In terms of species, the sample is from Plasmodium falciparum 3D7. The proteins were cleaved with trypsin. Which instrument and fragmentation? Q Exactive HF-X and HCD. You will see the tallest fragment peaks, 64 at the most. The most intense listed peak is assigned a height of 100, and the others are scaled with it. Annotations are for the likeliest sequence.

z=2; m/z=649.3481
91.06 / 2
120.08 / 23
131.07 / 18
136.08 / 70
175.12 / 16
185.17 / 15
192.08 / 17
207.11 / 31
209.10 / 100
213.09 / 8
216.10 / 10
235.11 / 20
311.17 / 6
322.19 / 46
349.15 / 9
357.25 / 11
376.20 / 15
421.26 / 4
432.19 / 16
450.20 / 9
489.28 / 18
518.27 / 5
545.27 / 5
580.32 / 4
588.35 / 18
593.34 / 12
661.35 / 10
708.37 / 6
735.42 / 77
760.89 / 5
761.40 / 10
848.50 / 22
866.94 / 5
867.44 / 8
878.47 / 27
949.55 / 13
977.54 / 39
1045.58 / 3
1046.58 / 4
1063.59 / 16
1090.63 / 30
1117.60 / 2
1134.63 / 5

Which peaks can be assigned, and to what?
120.08 imm F, 136.08 imm Y, 175.12 y1, 207.11 a2, 216.10 int. NT, 235.11 b2, 349.15 b3, 376.20 y3, 432.19 b4-18, 450.20 b4, 489.28 y4, 545.27 b5-18, 588.35 y5, 735.42 y6, 848.50 y7, 949.55 y8, 1045.58 y9-18, 1046.58 y9-17, 1063.59 y9, 1117.60 y10-17, 1134.63 y10

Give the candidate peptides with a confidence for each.
YANTIFVLSNR (99%)

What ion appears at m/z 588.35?
mz=588.35; ion=y5; description=the last 5 residues (VLSNR), charge 1+